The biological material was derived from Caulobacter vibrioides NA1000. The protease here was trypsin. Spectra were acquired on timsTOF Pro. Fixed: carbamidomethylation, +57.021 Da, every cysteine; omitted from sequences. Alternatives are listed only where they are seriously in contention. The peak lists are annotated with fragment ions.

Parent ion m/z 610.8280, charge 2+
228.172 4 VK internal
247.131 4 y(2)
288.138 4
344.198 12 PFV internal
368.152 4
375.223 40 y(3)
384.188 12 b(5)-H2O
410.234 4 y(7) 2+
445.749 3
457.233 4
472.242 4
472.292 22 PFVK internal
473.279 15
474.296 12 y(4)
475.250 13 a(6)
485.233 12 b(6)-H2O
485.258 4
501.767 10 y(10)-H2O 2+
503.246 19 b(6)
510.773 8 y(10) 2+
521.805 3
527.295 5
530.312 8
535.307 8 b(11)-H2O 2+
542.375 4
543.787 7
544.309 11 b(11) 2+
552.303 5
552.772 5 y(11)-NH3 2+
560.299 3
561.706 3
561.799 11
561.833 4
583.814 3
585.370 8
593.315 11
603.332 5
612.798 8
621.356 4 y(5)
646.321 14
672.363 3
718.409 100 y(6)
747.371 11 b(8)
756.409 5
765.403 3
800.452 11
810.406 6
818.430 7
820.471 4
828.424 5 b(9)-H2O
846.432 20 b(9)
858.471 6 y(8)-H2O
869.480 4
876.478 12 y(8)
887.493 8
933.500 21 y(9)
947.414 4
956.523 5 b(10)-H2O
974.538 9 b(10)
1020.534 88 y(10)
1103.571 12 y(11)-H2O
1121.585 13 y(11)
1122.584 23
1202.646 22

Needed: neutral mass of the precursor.
Mass (neutral) 1219.641 Da, computed as (m/z − 1.00728) × 2.

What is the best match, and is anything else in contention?
VTSGGTPFVKID 99%

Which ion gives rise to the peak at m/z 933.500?
The m/z 933.500 peak is y(9), meaning the last 9 residues (GGTPFVKID), charge 1+.

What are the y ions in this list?
y2, y3, y4, y5, y6, y7, y8, y9, y10 and y11.

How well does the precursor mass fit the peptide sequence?
The m/z calculates to 610.8297, so the error is -2.8 ppm.